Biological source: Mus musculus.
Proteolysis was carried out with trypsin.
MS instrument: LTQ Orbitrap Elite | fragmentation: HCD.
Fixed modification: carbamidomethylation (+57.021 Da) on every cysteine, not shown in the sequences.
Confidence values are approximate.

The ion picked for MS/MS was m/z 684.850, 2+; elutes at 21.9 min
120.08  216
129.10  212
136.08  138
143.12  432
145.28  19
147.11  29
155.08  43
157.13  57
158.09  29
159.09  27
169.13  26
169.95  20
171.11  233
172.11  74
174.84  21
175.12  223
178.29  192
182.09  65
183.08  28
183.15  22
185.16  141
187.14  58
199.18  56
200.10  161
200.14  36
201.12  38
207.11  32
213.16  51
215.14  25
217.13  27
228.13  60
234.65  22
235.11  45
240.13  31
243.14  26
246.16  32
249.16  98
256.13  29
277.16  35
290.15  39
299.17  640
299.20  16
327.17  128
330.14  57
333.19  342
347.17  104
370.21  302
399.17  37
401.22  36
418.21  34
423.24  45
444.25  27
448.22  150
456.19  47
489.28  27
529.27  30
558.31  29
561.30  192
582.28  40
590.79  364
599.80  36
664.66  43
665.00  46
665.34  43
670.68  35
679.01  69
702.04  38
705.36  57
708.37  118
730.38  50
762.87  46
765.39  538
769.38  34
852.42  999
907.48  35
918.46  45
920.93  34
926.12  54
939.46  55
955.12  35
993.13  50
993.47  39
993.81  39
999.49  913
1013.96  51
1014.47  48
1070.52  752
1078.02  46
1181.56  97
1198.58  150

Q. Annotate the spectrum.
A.
y1+	175.12
y2+	246.16
y3+	333.19
y4+	448.22
y5+	561.30
y6+	708.37
y7+	765.39
y8+	852.42
y9+	999.49
y10+	1070.52
y11+	1198.58
y11++	599.80
b2+	171.11
b3+	299.17
b4+	370.21
y1-NH3+	158.09
y11-NH3+	1181.56
y11-H2O++	590.79
a2+	143.12
int QA-CO	172.11
int QA	200.10
int VQ-CO	200.14
int FS-CO	207.11
int VQ	228.13
int FS	235.11
int QAF	347.17
imm F	120.08

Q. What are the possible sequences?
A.
1) AVQAFSGFIDSAR - 0.99

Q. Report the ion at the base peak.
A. m/z 852.42: y8+, the last 8 residues (SGFIDSAR), charge 1+.

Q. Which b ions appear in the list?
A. b2, b3 and b4.